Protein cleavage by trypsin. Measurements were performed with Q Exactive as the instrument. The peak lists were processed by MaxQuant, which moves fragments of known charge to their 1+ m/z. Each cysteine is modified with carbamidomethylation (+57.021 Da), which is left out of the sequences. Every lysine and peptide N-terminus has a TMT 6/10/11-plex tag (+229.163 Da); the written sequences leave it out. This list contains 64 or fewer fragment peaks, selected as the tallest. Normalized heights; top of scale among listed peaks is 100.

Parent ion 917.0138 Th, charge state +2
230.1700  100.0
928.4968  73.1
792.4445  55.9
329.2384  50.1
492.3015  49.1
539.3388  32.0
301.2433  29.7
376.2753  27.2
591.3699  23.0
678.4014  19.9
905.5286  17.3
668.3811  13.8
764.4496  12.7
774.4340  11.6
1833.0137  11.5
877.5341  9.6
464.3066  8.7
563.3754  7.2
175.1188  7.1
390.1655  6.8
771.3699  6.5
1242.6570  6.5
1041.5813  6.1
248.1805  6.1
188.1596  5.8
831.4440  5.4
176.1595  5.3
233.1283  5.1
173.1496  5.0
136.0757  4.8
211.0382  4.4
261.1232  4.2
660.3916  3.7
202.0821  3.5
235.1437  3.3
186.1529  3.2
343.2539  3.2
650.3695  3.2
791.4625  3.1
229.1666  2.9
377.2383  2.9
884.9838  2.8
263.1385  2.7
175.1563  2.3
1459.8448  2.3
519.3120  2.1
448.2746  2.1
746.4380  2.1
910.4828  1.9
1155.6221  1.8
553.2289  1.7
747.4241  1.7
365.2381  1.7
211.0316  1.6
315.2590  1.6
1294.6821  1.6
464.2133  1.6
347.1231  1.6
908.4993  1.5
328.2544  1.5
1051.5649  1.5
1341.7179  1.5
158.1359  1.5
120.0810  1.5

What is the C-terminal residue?
Lysine, written K.

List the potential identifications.
VYVSNIPYEYK
Conf.: 0.99
Alternative assignments: none found

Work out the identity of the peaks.
  136.0757 immonium Y
  202.0821 int. SN
  230.1700 whole tag
  233.1283 int. PY-28
  235.1437 int. YV-28
  261.1232 int. PY
  263.1385 int. YV
  301.2433 a(1)
  329.2384 b(1)
  376.2753 y(1)
  390.1655 int. PYE
  464.2133 int. YVSN
  464.3066 a(2)
  492.3015 b(2)
  539.3388 y(2)
  553.2289 int. PYEY
  563.3754 a(3)
  591.3699 b(3)
  650.3695 y(3)-18
  660.3916 b(4)-18
  668.3811 y(3)
  678.4014 b(4)
  764.4496 a(5)
  774.4340 b(5)-18
  792.4445 b(5)
  831.4440 y(4)
  877.5341 a(6)
  905.5286 b(6)
  908.4993 precursor-17^2
  910.4828 y(5)-18
  928.4968 y(5)
  1041.5813 y(6)
  1155.6221 y(7)
  1242.6570 y(8)
  1294.6821 b(9)
  1341.7179 y(9)
  1833.0137 precursor